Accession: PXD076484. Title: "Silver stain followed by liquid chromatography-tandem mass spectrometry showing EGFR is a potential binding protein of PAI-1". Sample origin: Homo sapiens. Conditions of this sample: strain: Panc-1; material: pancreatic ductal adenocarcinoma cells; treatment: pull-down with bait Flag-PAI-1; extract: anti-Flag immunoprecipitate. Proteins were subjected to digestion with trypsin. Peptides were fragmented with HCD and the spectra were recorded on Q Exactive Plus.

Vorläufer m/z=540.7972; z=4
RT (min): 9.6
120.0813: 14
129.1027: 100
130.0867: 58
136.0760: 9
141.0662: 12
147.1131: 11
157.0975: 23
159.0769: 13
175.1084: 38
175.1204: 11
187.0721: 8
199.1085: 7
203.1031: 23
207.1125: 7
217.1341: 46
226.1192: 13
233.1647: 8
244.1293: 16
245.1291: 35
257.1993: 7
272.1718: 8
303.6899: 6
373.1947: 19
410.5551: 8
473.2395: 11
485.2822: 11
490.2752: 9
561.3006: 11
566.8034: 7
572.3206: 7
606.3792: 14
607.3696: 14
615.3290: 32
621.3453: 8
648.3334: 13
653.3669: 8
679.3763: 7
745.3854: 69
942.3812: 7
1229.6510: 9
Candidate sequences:
1. TTPFIDKKPTSAKPSSTTPR, 90%
Calculated mass: 2159.1586 Da; Precursor error: +0.5 ppm; Share of listed intensity explained: 40%; Bond coverage: 9 of 19; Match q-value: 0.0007; Source protein: Microtubule-associated protein 4 (MAP4, P27816); Location: 900-919; Neutral mass: 2159.160 Da; Order not shown by the fragments: P3-K7, T10-K13, S16-T18
Marked peaks: 745.3854 y7; 175.1084 a2; 615.3290 y12++; 203.1031 b2; 373.1947 y7++; 120.0813 immonium F; 648.3334 y6; 175.1204 y1; 561.3006 y5; 473.2395 PFID internal; 490.2752 y18++++; 1229.6510 y12; 272.1718 y2; 410.5551 y12+++; 653.3669 y18+++; 566.8034 y11++; 679.3763 y13++